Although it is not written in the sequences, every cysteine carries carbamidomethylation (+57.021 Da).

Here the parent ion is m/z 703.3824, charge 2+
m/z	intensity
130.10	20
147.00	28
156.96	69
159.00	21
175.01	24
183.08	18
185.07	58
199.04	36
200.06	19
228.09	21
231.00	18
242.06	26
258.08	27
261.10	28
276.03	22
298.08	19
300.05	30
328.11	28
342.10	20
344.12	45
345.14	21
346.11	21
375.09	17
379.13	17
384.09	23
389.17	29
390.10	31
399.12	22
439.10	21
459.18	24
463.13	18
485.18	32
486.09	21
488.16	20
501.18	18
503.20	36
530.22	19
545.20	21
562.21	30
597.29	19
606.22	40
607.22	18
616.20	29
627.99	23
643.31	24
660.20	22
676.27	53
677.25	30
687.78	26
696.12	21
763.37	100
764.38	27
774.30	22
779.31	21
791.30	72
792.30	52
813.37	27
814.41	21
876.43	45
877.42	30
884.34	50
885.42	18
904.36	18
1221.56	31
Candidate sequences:
1) LADTELFIQVEK (confidence 0.99)
Modifications: none
Molecular formula: C64H104N14O21
Calculated monoisotopic mass: 1404.7500 Da
Precursor mass error: +0.1 ppm
Backbone bonds with an ion: 9 of 11
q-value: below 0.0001
Protein's organism: Trichodesmium erythraeum
Stretches of unproven order: L1-A2, T4-E5
Assignments: 763.37 [y6+]; 156.96 [a2+]; 185.07 [b2+]; 876.43 [y7+]; 503.20 [y4+]; 485.18 [y4-H2O+]; 1221.56 [y10+]; 300.05 [b3+]; 877.42 [y7+ iso1]; 616.20 [y5+]; 147.00 [y1+]; 258.08 [y2-H2O+]; 764.38 [y6+ iso1]; 643.31 [b6+]; 276.03 [y2+]; 530.22 [b5+]; 375.09 [y3+]

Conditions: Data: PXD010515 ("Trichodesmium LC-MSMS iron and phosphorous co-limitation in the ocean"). Sample organism: Trichodesmium erythraeum IMS101. Conditions of this sample: strain: IMS101. The peptides come from proteins digested with trypsin. Spectra were acquired on Orbitrap Fusion. MS2 resolution: low (0.5 m/z tolerance).